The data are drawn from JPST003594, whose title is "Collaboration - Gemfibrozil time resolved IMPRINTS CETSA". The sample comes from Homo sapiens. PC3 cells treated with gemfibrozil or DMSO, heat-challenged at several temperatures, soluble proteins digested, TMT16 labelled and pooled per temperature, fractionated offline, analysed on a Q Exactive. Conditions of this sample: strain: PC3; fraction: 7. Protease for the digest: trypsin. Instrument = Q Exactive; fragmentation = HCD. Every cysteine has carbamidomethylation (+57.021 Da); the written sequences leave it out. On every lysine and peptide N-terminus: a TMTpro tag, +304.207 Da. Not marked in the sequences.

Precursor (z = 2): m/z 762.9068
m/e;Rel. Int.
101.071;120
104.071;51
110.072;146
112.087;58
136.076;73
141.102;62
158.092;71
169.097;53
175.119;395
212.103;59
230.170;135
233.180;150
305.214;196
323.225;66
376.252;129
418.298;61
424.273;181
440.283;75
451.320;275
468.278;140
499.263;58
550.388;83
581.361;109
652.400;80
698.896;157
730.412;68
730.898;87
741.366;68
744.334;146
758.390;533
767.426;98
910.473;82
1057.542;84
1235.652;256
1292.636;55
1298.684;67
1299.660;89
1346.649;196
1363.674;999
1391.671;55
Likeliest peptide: YLADQNNQVR - firm, 99%
Formula: C59[13C]7H106N18[15N]2O21
Error: -1.7 ppm
Share of listed intensity explained: 37%
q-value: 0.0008
Order not shown by the fragments: Q5-V9
Peak assignments: immonium Q 101.071 | immonium R-NH3 112.087 | immonium Y 136.076 | y1-NH3+ 158.092 | y1+ 175.119 | cleaved tag 305.214 | a1+ 440.283 | b1+ 468.278 | y4-NH3+ 499.263 | b2+ 581.361 | b3+ 652.400 | y6-NH3+ 741.366 | y6+ 758.390 | b4+ 767.426 | y9+ 1057.542